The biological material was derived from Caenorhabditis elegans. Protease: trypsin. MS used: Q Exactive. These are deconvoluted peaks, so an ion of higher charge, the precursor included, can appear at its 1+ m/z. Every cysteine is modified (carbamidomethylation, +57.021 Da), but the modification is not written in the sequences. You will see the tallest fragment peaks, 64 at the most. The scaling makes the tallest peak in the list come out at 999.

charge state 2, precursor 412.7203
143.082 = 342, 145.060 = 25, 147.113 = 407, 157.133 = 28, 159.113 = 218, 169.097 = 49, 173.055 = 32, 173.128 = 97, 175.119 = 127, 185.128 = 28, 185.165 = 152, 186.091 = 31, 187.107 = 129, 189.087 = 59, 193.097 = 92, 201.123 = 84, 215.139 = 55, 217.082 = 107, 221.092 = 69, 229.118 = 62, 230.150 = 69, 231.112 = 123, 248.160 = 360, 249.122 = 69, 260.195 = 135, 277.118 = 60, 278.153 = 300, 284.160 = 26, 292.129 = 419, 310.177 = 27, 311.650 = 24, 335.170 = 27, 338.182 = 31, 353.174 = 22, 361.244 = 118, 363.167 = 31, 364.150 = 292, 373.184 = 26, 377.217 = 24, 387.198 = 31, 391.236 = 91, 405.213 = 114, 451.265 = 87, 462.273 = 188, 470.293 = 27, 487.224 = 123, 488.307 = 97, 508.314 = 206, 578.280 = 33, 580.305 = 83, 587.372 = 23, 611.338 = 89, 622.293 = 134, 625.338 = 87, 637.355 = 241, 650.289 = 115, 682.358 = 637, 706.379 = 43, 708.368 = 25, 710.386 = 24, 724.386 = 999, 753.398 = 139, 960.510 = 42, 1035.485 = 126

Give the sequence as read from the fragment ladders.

Charge 2+ and m/z 412.7203 put the neutral mass of the precursor at 823.426 Da.

For the y series, read from the C-terminus and start from water plus a proton (19.018):
y1 147.113: +128.095 = K
y2 278.153: +131.040 = M
y3 391.236: +113.083 = L/I
y4 462.273: +71.037 = A
y5 625.338: +163.065 = Y
y6 682.358: +57.020 = G
y7 753.398: +71.040 = A
Mass difference, last y ion to MH+: 71.04 = A

Take a proton (1.007) as the start and read the b series from the N-terminus:
b2 143.082: +142.075 = tentatively A + A
b4 363.167: +220.085 = possibly G + Y

Calculated mass 823.426 Da; matched peptide AAGYALMK. The ladders do not distinguish L from I.

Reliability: almost certain
Fragment annotation: 143.082 = b2 | 147.113 = y1 | 278.153 = y2 | 292.129 = internal-AGY | 335.170 = a4 | 363.167 = b4 | 391.236 = y3 | 405.213 = internal-GYAL | 462.273 = y4 | 625.338 = y5 | 682.358 = y6 | 753.398 = y7